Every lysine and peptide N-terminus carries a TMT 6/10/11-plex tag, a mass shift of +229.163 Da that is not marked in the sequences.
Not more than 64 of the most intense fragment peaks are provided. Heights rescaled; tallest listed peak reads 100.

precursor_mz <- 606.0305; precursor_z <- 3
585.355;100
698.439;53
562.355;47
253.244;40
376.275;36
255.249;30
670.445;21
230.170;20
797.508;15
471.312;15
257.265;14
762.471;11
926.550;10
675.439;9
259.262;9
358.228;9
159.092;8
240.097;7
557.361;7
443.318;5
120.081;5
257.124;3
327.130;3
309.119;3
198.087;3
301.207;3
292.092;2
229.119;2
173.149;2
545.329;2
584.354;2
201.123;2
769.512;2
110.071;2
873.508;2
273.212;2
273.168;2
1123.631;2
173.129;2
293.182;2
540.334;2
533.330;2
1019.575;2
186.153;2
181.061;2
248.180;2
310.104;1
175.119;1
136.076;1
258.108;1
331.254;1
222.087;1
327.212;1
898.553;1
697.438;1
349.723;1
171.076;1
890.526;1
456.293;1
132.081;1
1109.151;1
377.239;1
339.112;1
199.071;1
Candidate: AGLNIVEQSLWK
Confidence: 99%
Mods: only the fixed ones; Precursor mass error: +2.0 ppm; Backbone bonds with an ion: 11 of 11; Order not shown by the fragments: none
Peak annotations:
mz,ion
159.09,immonium W
173.13,internal SL-CO
201.12,internal SL
229.12,internal VE
230.17,intact tag
240.10,internal EQ-H2O
258.11,internal EQ
273.17,y(2)-NH3++
273.21,a(1)
301.21,b(1)
358.23,b(2)
376.28,y(1)
443.32,a(3)
471.31,b(3)
545.33,y(2)-NH3
557.36,a(4)
562.36,y(2)
585.36,b(4)
670.45,a(5)
675.44,y(3)
698.44,b(5)
762.47,y(4)
769.51,a(6)
797.51,b(6)
873.51,y(5)-NH3
890.53,y(5)
898.55,a(7)
926.55,b(7)
1019.58,y(6)
1123.63,b(9)-H2O

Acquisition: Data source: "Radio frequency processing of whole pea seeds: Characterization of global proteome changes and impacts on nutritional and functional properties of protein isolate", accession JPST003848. The sample was sourced from Lathyrus oleraceus subsp. oleraceus. The proteins were cleaved with trypsin. Mass spectrometer used: Q Exactive.